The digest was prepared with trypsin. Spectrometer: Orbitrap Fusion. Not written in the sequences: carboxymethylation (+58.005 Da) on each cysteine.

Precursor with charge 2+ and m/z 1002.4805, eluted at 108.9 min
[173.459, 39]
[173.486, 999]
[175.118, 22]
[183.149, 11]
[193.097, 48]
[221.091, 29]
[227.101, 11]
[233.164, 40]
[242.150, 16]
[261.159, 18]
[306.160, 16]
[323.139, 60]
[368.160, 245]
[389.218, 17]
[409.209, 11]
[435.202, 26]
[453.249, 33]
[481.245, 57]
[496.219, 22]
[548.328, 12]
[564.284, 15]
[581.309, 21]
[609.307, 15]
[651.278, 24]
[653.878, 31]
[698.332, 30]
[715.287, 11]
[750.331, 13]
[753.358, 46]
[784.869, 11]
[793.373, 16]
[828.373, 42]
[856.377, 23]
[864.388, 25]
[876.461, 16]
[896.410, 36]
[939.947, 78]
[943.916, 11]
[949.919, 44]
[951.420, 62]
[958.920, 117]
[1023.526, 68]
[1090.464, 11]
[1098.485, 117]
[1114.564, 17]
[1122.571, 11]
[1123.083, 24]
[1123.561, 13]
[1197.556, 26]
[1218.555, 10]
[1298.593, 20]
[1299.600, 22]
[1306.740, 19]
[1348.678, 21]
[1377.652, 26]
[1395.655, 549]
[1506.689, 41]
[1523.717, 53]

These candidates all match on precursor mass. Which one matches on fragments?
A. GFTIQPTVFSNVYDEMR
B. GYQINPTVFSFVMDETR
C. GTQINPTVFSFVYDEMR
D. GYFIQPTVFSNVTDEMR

Choose D, GYFIQPTVFSNVTDEMR. b and y ions matched to peaks: 4 for A, 4 for B, 3 for C and 16 for D.

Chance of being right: 99%
Identified fragments:
175.12 → y1
193.10 → a2
221.09 → b2
233.16 → int. FI-CO
242.15 → int. IQ
261.16 → int. FI
306.16 → y2
368.16 → b3
389.22 → int. FIQ
435.20 → y3
453.25 → a4
481.25 → b4
581.31 → a5
609.31 → b5
651.28 → y5
698.33 → y12++
753.36 → y13-H2O++
864.39 → y7
951.42 → y8
1098.49 → y9
1122.57 → b10-H2O
1197.56 → y10
1298.59 → y11
1299.60 → y11 13C
1377.65 → y12-H2O
1395.66 → y12
1506.69 → y13-NH3
1523.72 → y13